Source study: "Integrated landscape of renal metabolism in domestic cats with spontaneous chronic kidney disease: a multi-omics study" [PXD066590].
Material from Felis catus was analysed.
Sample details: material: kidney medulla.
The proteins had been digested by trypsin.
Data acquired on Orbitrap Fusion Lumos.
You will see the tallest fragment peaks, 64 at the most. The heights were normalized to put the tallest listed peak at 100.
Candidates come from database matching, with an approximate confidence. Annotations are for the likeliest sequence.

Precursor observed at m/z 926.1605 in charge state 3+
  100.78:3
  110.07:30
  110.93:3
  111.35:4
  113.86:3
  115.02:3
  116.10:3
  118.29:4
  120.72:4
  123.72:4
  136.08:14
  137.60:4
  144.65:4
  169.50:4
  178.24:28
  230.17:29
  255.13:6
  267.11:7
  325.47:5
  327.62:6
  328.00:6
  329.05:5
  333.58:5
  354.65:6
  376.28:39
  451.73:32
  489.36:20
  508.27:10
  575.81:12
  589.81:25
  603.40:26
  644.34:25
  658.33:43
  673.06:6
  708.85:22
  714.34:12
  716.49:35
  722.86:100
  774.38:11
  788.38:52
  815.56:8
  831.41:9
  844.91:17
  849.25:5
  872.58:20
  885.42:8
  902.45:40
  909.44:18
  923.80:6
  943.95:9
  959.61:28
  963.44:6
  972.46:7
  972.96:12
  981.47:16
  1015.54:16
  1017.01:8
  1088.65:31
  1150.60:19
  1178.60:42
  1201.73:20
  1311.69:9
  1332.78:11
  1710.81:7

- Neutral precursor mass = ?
  2775.460 Da, which is the difference m/z − 1.00728 multiplied by 3.

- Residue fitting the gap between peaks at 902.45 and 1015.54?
  Peak-to-peak difference 113.09; matches leucine or isoleucine (L/I), residue mass 113.08.

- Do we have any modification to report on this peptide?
  Yes. Present: a TMT 6/10/11-plex tag on the N-terminus and a TMT 6/10/11-plex tag on K20.

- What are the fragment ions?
  376.28 y1
489.36 y2
603.40 y3
716.49 y4
815.56 y5
872.58 y6
959.61 y7
1088.65 y8
1201.73 y9
1332.78 y10
902.45 b6
451.73 b6^2+
1015.54 b7
508.27 b7^2+
1178.60 b8
589.81 b8^2+
658.33 b9^2+
722.86 b10^2+
788.38 b11^2+
844.91 b12^2+
909.44 b13^2+
981.47 b15^2+
885.42 b6-NH3
714.34 b10-NH3^2+
943.95 b14-H2O^2+
972.46 b15-H2O^2+
972.96 b15-NH3^2+
1150.60 a8
267.11 internal HE
110.07 imm. H
136.08 imm. Y
230.17 tag ion

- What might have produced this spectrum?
  [+229.1629]-TREGNDLYHEMIESGVINLK[+229.1629] (prob. 0.99)

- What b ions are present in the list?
  b6, b7, b8, b9, b10, b11, b12, b13 and b15.

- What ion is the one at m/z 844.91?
  The annotation at m/z 844.91 is b12^2+, which stands for the first 12 residues (TREGNDLYHEMI), charge 2+.

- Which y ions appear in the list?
  y1, y2, y3, y4, y5, y6, y7, y8, y9 and y10.